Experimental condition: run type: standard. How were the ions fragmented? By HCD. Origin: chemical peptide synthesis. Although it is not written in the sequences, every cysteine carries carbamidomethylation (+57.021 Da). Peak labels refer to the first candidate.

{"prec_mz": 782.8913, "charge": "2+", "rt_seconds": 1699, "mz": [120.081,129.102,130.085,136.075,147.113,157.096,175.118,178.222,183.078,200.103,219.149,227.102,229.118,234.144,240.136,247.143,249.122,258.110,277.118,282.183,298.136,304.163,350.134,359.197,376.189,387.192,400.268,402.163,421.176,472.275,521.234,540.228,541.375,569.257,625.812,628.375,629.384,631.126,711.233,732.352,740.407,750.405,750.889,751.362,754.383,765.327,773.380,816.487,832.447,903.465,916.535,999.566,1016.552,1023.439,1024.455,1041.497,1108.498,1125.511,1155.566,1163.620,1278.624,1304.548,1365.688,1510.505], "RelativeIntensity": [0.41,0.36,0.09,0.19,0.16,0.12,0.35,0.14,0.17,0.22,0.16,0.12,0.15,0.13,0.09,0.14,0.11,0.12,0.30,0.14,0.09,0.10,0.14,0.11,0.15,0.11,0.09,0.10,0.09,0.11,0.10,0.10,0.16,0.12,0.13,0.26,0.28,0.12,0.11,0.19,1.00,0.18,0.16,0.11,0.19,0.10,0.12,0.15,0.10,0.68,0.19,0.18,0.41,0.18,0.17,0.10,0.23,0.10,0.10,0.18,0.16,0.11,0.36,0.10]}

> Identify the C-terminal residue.
Arginine, symbol R.

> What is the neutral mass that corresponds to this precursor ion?
(m/z − 1.00728) × 2 = 1563.768 Da.

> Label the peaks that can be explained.
175.118,y1 +R
400.268,y3 +PK
740.407,y6 +PEN
903.465,y7 +Y
1016.552,y8 +L
1163.620,y9 +F
1365.688,y11 +SD
200.103,b2 +AQ
402.163,b4 +SD
183.078,b2-NH3
350.134,int SDF
376.189,int DFL
120.081,F immonium
136.075,Y immonium

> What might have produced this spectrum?
AQSDFLYPENPKR (confident, 99%)

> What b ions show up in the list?
b2 and b4.

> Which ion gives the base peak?
It is y6 at m/z 740.407: the last 6 residues (PENPKR), charge 1+.

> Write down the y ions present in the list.
y1, y3, y6, y7, y8, y9 and y11.

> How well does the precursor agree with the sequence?
Using the theoretical m/z of 782.8914, one obtains an error of -0.1 ppm.